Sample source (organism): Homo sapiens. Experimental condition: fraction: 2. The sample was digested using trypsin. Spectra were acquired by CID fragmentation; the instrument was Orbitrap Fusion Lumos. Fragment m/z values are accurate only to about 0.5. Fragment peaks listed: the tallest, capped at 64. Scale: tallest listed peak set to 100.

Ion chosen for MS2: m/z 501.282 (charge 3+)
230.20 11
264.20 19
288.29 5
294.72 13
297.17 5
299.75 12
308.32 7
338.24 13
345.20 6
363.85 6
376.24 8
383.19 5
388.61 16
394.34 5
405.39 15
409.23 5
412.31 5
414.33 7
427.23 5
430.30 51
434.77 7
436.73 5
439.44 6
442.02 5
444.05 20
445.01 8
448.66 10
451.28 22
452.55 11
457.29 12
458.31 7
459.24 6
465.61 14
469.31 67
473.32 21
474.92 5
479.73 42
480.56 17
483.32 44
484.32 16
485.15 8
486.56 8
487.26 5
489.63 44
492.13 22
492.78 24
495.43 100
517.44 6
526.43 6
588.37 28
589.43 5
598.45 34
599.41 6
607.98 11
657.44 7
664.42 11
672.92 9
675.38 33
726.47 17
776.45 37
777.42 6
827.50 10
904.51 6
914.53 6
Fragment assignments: y2 +LR = 288.29, y3 +Y = 451.28, y4 +H = 588.37, y4++ = 294.72, y5 +S = 675.38, y5++ = 338.24, y6 +T = 776.45, y6++ = 388.61, y7 +Q = 904.51, b2 +[+229.1629]-SL = 430.30, b4 +PA = 598.45, b5 +Q = 726.47, b5++ = 363.85, b6 +T = 827.50, b6++ = 414.33, b7 +S = 914.53, b8++ +H = 526.43, b9++ +Y = 607.98, b10++ +L = 664.42, b2-H2O = 412.31, b6-H2O++ = 405.39, precursor-H2O+++ = 495.43, y4 isotope = 589.43, b4 isotope = 599.41, y6 isotope = 777.42
Shortlist:
1. [+229.1629]-SLPAQTSHYLR	99%
Modifications: a TMT 6/10/11-plex tag on the N-terminus
Calculated mass: 1500.8252 Da
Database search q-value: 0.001
From protein: SH3 domain and tetratricopeptide repeat-containing protein 1 (SH3TC1, Q8TE82)
Taxon: Homo sapiens
Neutral mass: 1500.824 Da
Termini: one end was not made by the enzyme
Residues the ladder does not order: S1-L2, P3-A4